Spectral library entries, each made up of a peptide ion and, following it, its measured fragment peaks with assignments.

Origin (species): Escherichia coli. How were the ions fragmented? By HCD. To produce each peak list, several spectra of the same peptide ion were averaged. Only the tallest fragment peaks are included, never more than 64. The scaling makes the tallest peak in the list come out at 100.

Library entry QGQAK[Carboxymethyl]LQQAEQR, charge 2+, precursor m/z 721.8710
m/z=101.072 int=6 annotation=a1
m/z=110.072 int=3
m/z=129.102 int=12
m/z=141.102 int=4
m/z=168.077 int=3 annotation=b2-H2O
m/z=169.097 int=3
m/z=175.119 int=12 annotation=y1
m/z=186.088 int=3 annotation=b2
m/z=186.124 int=7
m/z=201.124 int=1
m/z=240.135 int=4
m/z=286.151 int=2 annotation=a3
m/z=296.134 int=3 annotation=b3-H2O
m/z=297.119 int=15 annotation=b3-NH3
m/z=303.178 int=16 annotation=y2
m/z=304.161 int=2
m/z=314.146 int=7 annotation=b3
m/z=432.220 int=4 annotation=y3
m/z=480.257 int=3
m/z=503.257 int=10 annotation=y4
m/z=508.251 int=3
m/z=529.291 int=7
m/z=536.247 int=8
m/z=564.809 int=5
m/z=619.830 int=2
m/z=620.328 int=5 annotation=y10-H2O²⁺
m/z=628.837 int=2
m/z=631.317 int=15 annotation=y5
m/z=649.335 int=3 annotation=y11-NH3²⁺
m/z=655.798 int=2
m/z=657.348 int=5
m/z=666.356 int=6 annotation=b6-H2O
m/z=683.382 int=3
m/z=690.355 int=5
m/z=698.870 int=3
m/z=703.861 int=7
m/z=704.357 int=13
m/z=712.375 int=45
m/z=712.869 int=100 annotation=precursor-H2O²⁺
m/z=742.350 int=3 annotation=y6-NH3
m/z=759.375 int=25 annotation=y6
m/z=794.416 int=4 annotation=b7-H2O
m/z=872.460 int=37 annotation=y7
m/z=925.390 int=2
m/z=1054.428 int=2
m/z=1057.573 int=13
m/z=1128.611 int=11
m/z=1182.482 int=5
How sure: 0.99

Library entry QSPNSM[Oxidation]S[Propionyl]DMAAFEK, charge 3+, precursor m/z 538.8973
m/z=120.081 int=64 annotation=F immonium
m/z=126.055 int=46
m/z=129.102 int=89 annotation=y1-H2O
m/z=130.086 int=56 annotation=y1-NH3
m/z=136.076 int=16
m/z=141.066 int=14
m/z=143.118 int=12
m/z=147.113 int=65 annotation=y1
m/z=157.097 int=19
m/z=169.061 int=15
m/z=170.092 int=16
m/z=171.076 int=100
m/z=173.128 int=12
m/z=175.107 int=18
m/z=175.120 int=29
m/z=184.109 int=11
m/z=185.056 int=11
m/z=185.092 int=19
m/z=186.087 int=40
m/z=187.144 int=13
m/z=188.103 int=19 annotation=a2
m/z=198.087 int=18 annotation=b2-H2O
m/z=199.071 int=30 annotation=b2-NH3
m/z=201.123 int=15
m/z=203.102 int=22
m/z=212.103 int=42
m/z=215.139 int=12
m/z=216.098 int=16 annotation=b2
m/z=230.113 int=11
m/z=240.134 int=18
m/z=244.130 int=10
m/z=244.165 int=66
m/z=258.145 int=25 annotation=y2-H2O
m/z=270.182 int=16
m/z=276.156 int=24 annotation=y2
m/z=288.204 int=11
m/z=313.151 int=12 annotation=b3
m/z=316.096 int=18
m/z=327.129 int=18
m/z=397.171 int=15
m/z=414.198 int=58
m/z=423.224 int=35 annotation=y3
m/z=432.186 int=15
m/z=440.696 int=35
m/z=491.555 int=28
m/z=494.262 int=54 annotation=y4
m/z=497.557 int=19
m/z=521.310 int=18
m/z=532.739 int=12
m/z=565.299 int=64 annotation=y5
m/z=570.289 int=24
m/z=598.244 int=15
m/z=611.278 int=58
m/z=638.287 int=21
m/z=638.786 int=22
m/z=644.375 int=27
m/z=647.294 int=24
m/z=696.339 int=31 annotation=y6
m/z=717.407 int=11
m/z=772.432 int=22
m/z=871.396 int=13
m/z=873.480 int=45
m/z=880.386 int=23
m/z=981.442 int=13
How sure: 0.95
Other candidates: QSPNSMS[Propionyl]DM[Oxidation]AAFEK, 0.05